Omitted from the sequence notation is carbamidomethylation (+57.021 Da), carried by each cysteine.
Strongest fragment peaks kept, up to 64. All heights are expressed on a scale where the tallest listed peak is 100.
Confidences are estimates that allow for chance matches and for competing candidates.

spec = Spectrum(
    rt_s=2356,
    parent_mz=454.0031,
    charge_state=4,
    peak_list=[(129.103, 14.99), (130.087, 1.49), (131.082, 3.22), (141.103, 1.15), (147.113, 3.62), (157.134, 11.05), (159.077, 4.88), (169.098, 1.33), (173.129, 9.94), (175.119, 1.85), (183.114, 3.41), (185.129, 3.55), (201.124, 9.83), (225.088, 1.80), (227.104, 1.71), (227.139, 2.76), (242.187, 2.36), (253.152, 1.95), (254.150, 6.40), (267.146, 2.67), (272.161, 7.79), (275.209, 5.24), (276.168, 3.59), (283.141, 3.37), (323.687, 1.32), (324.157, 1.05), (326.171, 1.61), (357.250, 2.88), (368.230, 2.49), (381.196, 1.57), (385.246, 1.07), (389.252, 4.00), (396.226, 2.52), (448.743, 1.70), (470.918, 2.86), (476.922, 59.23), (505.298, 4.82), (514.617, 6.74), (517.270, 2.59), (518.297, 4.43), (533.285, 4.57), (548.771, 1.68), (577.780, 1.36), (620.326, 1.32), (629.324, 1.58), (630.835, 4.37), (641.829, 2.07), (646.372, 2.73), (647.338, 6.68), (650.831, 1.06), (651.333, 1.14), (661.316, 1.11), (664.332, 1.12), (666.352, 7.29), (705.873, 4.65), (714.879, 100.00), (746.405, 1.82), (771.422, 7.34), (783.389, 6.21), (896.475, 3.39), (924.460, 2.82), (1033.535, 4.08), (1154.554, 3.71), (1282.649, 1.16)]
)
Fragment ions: y1 147.11 | y2 275.21 | y4 505.30 | y4^2 253.15 | y5 620.33 | y6 783.39 | y7 896.48 | y7^2 448.74 | y8 1033.54 | y8^2 517.27 | y10^2 630.84 | y11^2 666.35 | y12^2 714.88 | y12^3 476.92 | y13^2 771.42 | y13^3 514.62 | b2 201.12 | b3 272.16 | b4 385.25 | y1-18 129.10 | y1-17 130.09 | y12-18^2 705.87 | b2-18 183.11 | b3-18 254.15 | a2 173.13 | a4 357.25 | internal-SA-28 131.08 | internal-PA-28 141.10 | internal-AI-28 157.13 | internal-SA 159.08 | internal-PA 169.10 | internal-AI 185.13 | internal-PAN 283.14 | internal-IPAN 396.23 | internal-PANIH 533.29 | internal-PANIHI 646.37
Match: ISAIPANIHIYDTEKK (confidence 99%)
Calculated mass: 1811.9781 Da
Precursor mass error: +2.8 ppm
Bond coverage: 12 of 15
Taxon: Homo sapiens
Neutral mass: 1811.983 Da
Residues the ladder does not order: I1-S2, N7-I8, T13-E14

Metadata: Taxon: Homo sapiens. Spectra were acquired by HCD fragmentation.